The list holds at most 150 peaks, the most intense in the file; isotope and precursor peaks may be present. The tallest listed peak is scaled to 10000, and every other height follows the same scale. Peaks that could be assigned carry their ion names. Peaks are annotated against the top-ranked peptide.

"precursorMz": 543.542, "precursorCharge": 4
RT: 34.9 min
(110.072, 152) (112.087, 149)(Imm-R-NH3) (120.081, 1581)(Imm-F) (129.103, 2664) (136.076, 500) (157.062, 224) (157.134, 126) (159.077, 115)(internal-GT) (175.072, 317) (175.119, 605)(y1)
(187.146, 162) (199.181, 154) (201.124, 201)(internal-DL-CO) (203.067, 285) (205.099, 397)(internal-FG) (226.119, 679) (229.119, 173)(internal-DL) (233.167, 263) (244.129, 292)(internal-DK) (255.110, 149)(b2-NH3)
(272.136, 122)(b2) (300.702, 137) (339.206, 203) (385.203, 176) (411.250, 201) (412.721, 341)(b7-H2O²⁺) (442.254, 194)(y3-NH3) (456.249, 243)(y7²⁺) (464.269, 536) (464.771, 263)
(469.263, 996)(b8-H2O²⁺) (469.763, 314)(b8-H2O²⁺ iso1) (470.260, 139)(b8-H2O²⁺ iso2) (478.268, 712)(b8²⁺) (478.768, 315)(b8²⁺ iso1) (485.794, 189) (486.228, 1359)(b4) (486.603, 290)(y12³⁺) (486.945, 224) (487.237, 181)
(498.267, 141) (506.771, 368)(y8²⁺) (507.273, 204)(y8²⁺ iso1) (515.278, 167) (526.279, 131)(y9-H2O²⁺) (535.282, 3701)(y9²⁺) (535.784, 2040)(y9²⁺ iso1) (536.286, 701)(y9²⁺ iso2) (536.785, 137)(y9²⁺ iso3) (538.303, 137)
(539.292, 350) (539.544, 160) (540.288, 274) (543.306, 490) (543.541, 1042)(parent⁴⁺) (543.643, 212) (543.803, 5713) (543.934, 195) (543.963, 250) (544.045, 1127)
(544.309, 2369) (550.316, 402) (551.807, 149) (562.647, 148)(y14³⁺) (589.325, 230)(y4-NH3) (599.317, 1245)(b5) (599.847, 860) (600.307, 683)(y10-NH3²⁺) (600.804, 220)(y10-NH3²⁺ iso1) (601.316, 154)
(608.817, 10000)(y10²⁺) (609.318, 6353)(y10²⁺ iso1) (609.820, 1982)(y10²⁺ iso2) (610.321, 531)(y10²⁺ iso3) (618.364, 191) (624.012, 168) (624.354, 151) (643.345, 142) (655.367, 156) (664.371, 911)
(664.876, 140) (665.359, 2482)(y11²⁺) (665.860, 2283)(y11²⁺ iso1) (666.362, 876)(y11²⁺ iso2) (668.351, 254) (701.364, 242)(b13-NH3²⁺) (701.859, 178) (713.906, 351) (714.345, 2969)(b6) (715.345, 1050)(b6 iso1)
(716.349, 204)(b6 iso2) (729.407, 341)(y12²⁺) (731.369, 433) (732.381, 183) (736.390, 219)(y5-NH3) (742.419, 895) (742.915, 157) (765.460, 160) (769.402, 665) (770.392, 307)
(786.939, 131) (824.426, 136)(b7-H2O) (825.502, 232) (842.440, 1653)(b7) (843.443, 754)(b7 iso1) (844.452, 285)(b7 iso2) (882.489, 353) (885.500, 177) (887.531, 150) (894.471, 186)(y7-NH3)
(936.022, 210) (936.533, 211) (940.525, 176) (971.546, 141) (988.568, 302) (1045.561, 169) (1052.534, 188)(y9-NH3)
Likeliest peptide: DRVDLDKIFGTGTFFQRR
Estimated confidence: 99%
Modified residues: none | Bonds covered: 10 of 17 | Protein: Acetoin utilization deacetylase AcuC (SAMN02745219_00449, A0A1M6BMN4) | Location: 332-349 | Order not shown by the fragments: D1-R2, V3-D4, G12-R17

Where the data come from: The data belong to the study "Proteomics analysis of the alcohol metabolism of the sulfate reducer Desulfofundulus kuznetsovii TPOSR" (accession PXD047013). The sample under study is from Desulfofundulus sp. TPOSR. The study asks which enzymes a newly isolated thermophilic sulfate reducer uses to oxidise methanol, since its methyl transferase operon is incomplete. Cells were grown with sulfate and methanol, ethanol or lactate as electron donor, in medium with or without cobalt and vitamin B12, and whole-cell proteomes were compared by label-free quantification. Sample details: strain: TPOSR (DSM 110707); genome: GCF_011393055.1; material: cells; treatment: lactate (20 mM) as electron donor; time: mid-exponential phase. The sample was digested using trypsin. For these measurements the instrument was Orbitrap Exploris 480 and fragmentation was done by HCD.